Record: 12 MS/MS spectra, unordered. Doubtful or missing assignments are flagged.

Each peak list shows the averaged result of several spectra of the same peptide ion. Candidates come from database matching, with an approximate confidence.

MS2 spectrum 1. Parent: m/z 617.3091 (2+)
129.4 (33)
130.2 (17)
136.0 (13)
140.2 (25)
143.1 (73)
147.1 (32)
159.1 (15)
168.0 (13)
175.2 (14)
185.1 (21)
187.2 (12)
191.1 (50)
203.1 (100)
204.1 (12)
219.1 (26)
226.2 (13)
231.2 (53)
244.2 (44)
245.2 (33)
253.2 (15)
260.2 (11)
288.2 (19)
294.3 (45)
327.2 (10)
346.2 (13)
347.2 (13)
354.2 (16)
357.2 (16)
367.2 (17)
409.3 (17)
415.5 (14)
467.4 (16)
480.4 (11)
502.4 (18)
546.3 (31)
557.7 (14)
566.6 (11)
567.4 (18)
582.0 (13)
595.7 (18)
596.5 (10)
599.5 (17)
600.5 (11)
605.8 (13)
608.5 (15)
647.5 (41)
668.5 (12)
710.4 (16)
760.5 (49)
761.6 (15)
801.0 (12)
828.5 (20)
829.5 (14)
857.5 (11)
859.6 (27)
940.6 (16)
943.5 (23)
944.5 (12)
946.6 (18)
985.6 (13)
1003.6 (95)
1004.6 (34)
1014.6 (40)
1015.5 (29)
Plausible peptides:
  TEGSVLTHDFK (0.99)
Intensity explained: 45% | Bonds covered: 9 of 10
Assigned peaks:
147.1 y1
294.3 y2
409.3 y3
546.3 y4
647.5 y5
760.5 y6
859.6 y7
946.6 y8
1003.6 y9
502.4 y9²⁺
231.2 b2
288.2 b3
940.6 b9
985.6 y9-H2O
357.2 b4-H2O
203.1 a2
260.2 a3
347.2 a4
608.5 prec-H2O²⁺
761.6 y6 isotope
1004.6 y9 isotope

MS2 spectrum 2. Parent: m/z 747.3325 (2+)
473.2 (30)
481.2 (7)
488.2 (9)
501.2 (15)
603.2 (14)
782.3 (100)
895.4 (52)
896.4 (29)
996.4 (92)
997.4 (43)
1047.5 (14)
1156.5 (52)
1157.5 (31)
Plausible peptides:
  SSYC(cam)TLYQQSEK (0.90)
Intensity explained: 89% | Bonds covered: 4 of 11
Assigned peaks:
782.3 y6
895.4 y7
996.4 y8
1156.5 y9
473.2 y4-H2O
481.2 b4-NH3
896.4 y7 isotope
997.4 y8 isotope
1157.5 y9 isotope

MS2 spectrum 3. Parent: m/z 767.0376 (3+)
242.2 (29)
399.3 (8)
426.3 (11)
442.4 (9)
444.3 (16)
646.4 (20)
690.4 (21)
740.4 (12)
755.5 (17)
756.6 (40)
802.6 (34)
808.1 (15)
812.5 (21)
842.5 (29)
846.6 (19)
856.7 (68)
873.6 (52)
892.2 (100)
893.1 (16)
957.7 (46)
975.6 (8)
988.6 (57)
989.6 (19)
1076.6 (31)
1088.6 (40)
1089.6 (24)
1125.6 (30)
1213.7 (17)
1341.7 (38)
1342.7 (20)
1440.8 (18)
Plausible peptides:
  SGPGSMAVTAVESHDAISAGDALR (0.90)
Intensity explained: 64% | Bonds covered: 11 of 23
Assigned peaks:
802.6 y8
873.6 y9
988.6 y10
1125.6 y11
1341.7 y13
1440.8 y14
756.6 y15²⁺
856.7 y17²⁺
892.2 y18²⁺
957.7 y19²⁺
242.2 b3
740.4 b16-H2O²⁺
399.3 y12-H2O³⁺ or y12-NH3³⁺
989.6 y10 isotope
1342.7 y13 isotope

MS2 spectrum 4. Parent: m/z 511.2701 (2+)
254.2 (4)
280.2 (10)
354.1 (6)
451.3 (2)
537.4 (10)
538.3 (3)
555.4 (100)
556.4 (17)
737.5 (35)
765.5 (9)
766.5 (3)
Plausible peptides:
  SVS(ph)LPPTLK (0.70)
  S(ph)VSLPPTLK (0.20)
The fragments leave the site open.
Assigned peaks for the first candidate:
555.4 y5
354.1 b3
537.4 y5-H2O
737.5 y7-H3PO4
556.4 y5 isotope

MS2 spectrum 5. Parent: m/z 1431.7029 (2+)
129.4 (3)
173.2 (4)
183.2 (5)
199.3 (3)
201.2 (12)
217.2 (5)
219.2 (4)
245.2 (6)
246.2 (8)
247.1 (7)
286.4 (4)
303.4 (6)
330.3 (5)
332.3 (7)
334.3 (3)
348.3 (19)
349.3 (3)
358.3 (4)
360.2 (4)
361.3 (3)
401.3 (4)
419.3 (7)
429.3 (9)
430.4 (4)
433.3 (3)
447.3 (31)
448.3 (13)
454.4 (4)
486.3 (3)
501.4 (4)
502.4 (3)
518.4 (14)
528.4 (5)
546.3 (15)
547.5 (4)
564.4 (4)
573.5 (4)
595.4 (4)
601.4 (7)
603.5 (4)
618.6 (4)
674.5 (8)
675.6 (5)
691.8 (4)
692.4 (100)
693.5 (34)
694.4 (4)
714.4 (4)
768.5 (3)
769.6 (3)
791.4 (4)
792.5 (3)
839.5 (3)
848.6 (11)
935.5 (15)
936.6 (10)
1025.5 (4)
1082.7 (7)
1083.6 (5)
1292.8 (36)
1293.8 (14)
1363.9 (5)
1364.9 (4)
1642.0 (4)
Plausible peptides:
  SLFVVGEFGGNDYNAPLFSGVPFSDVK (0.99)
Intensity explained: 73% | Bonds covered: 16 of 26
Assigned peaks:
246.2 y2
361.3 y3
595.4 y5
692.4 y6
791.4 y7
848.6 y8
935.5 y9
1082.7 y10
1292.8 y12
1363.9 y13
201.2 b2
348.3 b3
447.3 b4
546.3 b5
603.5 b6
936.6 b9
674.5 y6-H2O
183.2 b2-H2O
330.3 b3-H2O
429.3 b4-H2O
528.4 b5-H2O
714.4 b7-H2O
173.2 a2
419.3 a4
518.4 a5
547.5 b5 isotope
693.5 y6 isotope
1083.6 y10 isotope
1293.8 y12 isotope
1364.9 y13 isotope

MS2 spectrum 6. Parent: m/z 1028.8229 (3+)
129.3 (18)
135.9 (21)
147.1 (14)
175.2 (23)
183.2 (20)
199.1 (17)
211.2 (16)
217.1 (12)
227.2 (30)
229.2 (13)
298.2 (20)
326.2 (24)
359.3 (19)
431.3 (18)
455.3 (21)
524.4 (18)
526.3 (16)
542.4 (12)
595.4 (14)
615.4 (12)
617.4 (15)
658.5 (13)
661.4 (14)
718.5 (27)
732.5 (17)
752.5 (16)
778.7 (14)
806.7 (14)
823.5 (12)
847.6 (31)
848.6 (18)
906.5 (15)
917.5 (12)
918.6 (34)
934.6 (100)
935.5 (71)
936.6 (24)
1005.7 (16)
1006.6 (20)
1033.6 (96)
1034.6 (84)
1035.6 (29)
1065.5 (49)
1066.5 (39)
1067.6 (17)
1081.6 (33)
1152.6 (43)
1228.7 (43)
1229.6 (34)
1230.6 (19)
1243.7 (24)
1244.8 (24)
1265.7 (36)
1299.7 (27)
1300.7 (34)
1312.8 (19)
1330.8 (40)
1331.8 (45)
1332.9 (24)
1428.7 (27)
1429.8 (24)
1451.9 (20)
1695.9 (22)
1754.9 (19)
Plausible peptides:
  RLMQ(deam)EFEVPLSPEVEAYMSETEELAR (0.99)
Intensity explained: 39% | Bonds covered: 13 of 25
Assigned peaks:
175.2 y1
359.3 y3
617.4 y5
718.5 y6
847.6 y7
934.6 y8
1065.5 y9
1228.7 y10
1299.7 y11
1428.7 y12
135.9 b2²⁺
1244.8 b10
1331.8 b11
229.2 y2-NH3
918.6 b7-NH3
1006.6 a8
917.5 b7-H2O or y8-NH3
848.6 y7 isotope
1066.5 y9 isotope
1229.6 y10 isotope
1332.9 b11 isotope
1429.8 y12 isotope

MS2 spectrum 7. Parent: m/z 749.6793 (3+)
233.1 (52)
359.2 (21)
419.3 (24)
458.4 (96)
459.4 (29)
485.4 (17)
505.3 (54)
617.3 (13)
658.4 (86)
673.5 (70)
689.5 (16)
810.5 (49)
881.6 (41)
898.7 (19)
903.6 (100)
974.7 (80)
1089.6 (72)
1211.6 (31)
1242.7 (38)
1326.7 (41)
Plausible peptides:
  SPM(ox)SEPYIDNSEAHSQPLTK (0.90)
Intensity explained: 42% | Bonds covered: 7 of 19
Assigned peaks:
458.4 y4
673.5 y6
810.5 y7
881.6 y8
1211.6 y11
1326.7 y12
419.3 b4
617.3 a6
459.4 y4 isotope

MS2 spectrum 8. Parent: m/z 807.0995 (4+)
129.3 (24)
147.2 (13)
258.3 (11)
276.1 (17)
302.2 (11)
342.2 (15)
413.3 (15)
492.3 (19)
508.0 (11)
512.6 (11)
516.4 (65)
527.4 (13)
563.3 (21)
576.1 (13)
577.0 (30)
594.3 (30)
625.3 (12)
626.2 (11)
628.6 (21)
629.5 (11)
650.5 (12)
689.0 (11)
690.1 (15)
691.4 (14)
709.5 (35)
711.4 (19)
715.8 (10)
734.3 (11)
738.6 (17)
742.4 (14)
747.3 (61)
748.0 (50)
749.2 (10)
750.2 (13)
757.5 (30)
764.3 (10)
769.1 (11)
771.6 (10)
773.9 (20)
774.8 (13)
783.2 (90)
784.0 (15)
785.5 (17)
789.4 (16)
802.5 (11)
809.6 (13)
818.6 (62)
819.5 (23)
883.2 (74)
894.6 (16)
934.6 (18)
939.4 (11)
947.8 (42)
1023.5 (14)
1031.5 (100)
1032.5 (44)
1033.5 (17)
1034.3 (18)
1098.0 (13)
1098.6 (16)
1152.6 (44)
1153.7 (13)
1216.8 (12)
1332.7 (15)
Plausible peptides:
  RMQVIEHEEPEDAAEEN(deam)GEPDQQASEEK (0.99)
Intensity explained: 61% | Bonds covered: 19 of 27
Assigned peaks:
147.2 y1
276.1 y2
492.3 y4
563.3 y5
691.4 y6
819.5 y7
934.6 y8
1031.5 y9
516.4 y9²⁺
1332.7 y12
628.6 b5
757.5 b6
894.6 b7
1023.5 b8
1152.6 b9
577.0 b9²⁺
690.1 b11²⁺
747.3 b12²⁺
783.2 b13²⁺
818.6 b14²⁺
883.2 b15²⁺
947.8 b16²⁺
1098.0 b19²⁺
809.6 b14-H2O²⁺
258.3 y2-H2O or b4²⁺
1032.5 y9 isotope
1153.7 b9 isotope

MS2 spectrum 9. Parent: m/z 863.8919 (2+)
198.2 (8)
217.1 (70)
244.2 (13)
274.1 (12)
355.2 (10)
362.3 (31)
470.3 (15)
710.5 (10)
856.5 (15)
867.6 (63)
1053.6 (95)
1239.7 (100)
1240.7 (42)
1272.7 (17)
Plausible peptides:
  TDEAAGEGEGTAYLQSK (0.90)
Intensity explained: 83% | Bonds covered: 5 of 16
Assigned peaks:
362.3 y3
867.6 y8
1053.6 y10
1239.7 y12
217.1 b2
470.3 b5-H2O
1240.7 y12 isotope

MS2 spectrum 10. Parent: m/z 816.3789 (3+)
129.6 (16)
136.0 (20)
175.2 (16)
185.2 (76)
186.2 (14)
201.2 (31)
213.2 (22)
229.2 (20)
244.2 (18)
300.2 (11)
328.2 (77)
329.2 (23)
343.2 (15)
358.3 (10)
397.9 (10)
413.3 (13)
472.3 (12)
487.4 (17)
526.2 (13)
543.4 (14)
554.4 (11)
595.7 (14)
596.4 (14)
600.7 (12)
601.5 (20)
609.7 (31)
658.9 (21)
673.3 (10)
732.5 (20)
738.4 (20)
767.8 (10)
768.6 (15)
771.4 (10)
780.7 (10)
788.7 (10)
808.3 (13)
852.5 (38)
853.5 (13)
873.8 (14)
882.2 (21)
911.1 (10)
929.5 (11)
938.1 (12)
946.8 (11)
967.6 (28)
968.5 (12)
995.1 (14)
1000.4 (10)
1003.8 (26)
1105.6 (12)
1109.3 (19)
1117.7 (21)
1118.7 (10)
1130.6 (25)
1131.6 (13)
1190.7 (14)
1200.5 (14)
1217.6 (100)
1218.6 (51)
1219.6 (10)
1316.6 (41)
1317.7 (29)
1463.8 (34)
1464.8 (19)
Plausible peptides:
  VIDINENN(deam)AFVSYDNHNGTGPR (0.35)
  VIDINEN(deam)NAFVSYDNHNGTGPR (0.35)
  VIDIN(deam)ENNAFVSYDNHNGTGPR (0.25)
The fragments leave the site open.
Assigned peaks for the first candidate:
175.2 y1
329.2 y3
487.4 y5
244.2 y5²⁺
601.5 y6
738.4 y7
852.5 y8
967.6 y9
1130.6 y10
1217.6 y11
609.7 y11²⁺
1316.6 y12
658.9 y12²⁺
1463.8 y13
732.5 y13²⁺
767.8 y14²⁺
213.2 b2
328.2 b3
413.3 y4-NH3
938.1 y17-H2O²⁺
995.1 y18-H2O²⁺
185.2 a2
300.2 a3
136.0 immonium Y
853.5 y8 isotope
968.5 y9 isotope
1218.6 y11 isotope
1464.8 y13 isotope

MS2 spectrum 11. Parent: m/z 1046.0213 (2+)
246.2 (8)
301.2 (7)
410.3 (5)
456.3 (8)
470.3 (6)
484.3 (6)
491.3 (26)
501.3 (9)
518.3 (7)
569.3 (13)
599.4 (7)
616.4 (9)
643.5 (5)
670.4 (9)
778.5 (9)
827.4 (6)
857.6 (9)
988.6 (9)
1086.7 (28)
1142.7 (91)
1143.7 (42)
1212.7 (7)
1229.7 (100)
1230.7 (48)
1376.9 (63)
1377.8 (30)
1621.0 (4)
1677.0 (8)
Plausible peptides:
  VDLSGNEFSGPIPSSIASSAR (0.90)
Intensity explained: 85% | Bonds covered: 8 of 20
Assigned peaks:
246.2 y2
491.3 y5
778.5 y8
988.6 y10
1142.7 y12
1229.7 y13
1376.9 y14
1677.0 y17
857.6 y9-H2O
1212.7 y13-NH3
569.3 b6-NH3
1086.7 b11-NH3
1143.7 y12 isotope
1230.7 y13 isotope
1377.8 y14 isotope

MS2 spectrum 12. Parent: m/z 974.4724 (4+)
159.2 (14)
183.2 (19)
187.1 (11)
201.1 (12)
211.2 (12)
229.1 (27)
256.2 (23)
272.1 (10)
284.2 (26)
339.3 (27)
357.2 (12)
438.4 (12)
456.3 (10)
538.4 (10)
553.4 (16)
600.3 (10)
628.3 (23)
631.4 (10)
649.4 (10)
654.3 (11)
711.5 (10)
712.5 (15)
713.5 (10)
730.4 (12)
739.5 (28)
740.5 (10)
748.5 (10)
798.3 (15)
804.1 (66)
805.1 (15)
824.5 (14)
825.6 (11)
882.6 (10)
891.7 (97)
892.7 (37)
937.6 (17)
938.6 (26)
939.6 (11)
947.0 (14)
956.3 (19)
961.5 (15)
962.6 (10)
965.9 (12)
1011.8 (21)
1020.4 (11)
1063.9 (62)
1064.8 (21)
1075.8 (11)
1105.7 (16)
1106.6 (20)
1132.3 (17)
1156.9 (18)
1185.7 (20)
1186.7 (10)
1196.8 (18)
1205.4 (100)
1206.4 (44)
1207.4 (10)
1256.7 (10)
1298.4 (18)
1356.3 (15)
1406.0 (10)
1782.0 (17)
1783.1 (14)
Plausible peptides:
  VEVSTTMPIQVDGEPWSQEPGTIEVSHHSQAFMLK (0.90)
Intensity explained: 46% | Bonds covered: 12 of 34
Assigned peaks:
538.4 y4
824.5 y7
961.5 y8
1782.0 y16
891.7 y16²⁺
956.3 y17²⁺
1020.4 y18²⁺
1063.9 y19²⁺
1156.9 y20²⁺
1205.4 y21²⁺
804.1 y21³⁺
1298.4 y23²⁺
229.1 b2
748.5 b7
211.2 b2-H2O
730.4 b7-H2O
201.1 a2
1185.7 y10 or b11
159.2 immonium W
962.6 y8 isotope
1783.1 y16 isotope

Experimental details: Sampled organism(s): Zea mays. Acquired with HCD fragmentation. Fragment m/z values are accurate only to about 0.5.